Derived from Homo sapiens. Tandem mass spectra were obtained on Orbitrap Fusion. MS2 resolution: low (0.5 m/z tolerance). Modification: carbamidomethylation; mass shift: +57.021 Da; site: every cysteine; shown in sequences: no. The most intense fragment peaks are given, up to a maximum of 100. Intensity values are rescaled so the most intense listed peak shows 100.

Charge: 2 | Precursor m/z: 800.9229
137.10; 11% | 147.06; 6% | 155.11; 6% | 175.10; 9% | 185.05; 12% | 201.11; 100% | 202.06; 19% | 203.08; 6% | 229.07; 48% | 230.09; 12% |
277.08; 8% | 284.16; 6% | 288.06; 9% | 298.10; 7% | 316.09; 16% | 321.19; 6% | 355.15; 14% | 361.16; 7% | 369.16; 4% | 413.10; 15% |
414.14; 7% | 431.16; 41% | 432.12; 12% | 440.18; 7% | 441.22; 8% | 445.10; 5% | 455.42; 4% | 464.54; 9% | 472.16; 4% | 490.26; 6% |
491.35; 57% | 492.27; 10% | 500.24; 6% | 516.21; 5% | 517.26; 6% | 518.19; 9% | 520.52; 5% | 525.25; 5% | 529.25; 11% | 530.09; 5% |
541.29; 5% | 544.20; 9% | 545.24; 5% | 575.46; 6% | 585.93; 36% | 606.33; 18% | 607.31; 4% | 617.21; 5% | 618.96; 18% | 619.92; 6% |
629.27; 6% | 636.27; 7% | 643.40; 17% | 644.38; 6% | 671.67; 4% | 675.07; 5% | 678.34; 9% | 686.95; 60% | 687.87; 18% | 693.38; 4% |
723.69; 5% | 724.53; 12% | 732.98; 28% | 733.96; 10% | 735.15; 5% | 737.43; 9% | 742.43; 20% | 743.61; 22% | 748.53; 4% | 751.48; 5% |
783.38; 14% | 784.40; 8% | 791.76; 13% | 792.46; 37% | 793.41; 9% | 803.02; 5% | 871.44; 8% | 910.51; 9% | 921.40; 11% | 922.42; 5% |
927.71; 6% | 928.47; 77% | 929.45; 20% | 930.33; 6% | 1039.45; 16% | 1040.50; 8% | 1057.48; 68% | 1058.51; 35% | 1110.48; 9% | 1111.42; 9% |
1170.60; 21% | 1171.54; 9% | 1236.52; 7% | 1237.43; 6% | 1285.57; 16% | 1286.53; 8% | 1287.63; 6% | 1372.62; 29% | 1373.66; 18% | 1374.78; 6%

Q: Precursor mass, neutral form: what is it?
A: Evaluating 2 × (m/z − 1.00728) gives 1599.831 Da.

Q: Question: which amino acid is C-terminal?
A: Lysine, K.

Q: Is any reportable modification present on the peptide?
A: Yes, it is modified: a heavy SILAC label on K9, a heavy SILAC label on R13 and a heavy SILAC label on K14.

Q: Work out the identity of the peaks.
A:
ion	m/z
y(1)	155.11
y(2)	321.19
y(4)	491.35
y(5)	606.33
y(6)	742.43
y(7)	871.44
y(8)	928.47
y(9)	1057.48
y(9)++	529.25
y(10)	1170.60
y(10)++	585.93
y(11)	1285.57
y(11)++	643.40
y(12)	1372.62
y(12)++	686.95
y(13)++	743.61
b(2)	229.07
b(3)	316.09
b(4)	431.16
b(5)	544.20
b(10)	1110.48
y(1)-H2O	137.10
y(8)-H2O	910.51
b(3)-H2O	298.10
b(4)-H2O	413.10
a(2)	201.11
a(3)	288.06
a(5)	516.21
precursor-H2O++	791.76
b(4) 13C	432.12
y(4) 13C	492.27
y(5) 13C	607.31
y(8) 13C	929.45
y(9) 13C	1058.51
y(10) 13C	1171.54
y(11) 13C	1286.53
y(12) 13C	1373.66

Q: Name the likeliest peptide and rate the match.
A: DISDIEGEK[+8.0142]DGIR[+10.0083]K[+8.0142]
Match confidence: 0.99

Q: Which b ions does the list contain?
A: b2, b3, b4, b5 and b10.